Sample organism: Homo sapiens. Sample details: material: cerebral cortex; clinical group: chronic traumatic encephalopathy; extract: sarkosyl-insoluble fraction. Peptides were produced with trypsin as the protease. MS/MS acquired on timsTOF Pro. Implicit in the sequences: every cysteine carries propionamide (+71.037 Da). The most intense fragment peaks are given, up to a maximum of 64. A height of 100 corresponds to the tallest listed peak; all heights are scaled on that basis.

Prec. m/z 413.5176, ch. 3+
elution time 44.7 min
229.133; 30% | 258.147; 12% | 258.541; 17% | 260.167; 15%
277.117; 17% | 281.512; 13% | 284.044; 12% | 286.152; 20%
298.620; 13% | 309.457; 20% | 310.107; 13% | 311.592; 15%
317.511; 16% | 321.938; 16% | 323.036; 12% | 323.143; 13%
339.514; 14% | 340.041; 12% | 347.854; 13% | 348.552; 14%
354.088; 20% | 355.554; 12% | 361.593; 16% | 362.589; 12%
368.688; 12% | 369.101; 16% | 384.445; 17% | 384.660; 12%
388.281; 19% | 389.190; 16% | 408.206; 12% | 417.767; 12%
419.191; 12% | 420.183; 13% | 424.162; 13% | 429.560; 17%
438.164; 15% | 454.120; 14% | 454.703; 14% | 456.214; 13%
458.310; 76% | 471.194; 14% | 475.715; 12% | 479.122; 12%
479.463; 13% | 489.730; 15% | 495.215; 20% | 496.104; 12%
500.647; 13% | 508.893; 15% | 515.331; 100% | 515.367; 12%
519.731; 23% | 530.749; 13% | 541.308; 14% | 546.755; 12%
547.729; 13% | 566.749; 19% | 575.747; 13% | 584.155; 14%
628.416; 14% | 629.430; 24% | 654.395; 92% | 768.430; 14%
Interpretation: AEAGDNLGALVR plus an iron(III) ion in place of three protons (+52.911 Da), site not determined
Confidence: possible
Observed mass: 1237.531 Da
Ion assignments: 323.14: y9^3 | 458.31: y4 | 515.33: y5 | 519.73: y10^2 | 575.75: y11-NH3^2 | 628.42: y6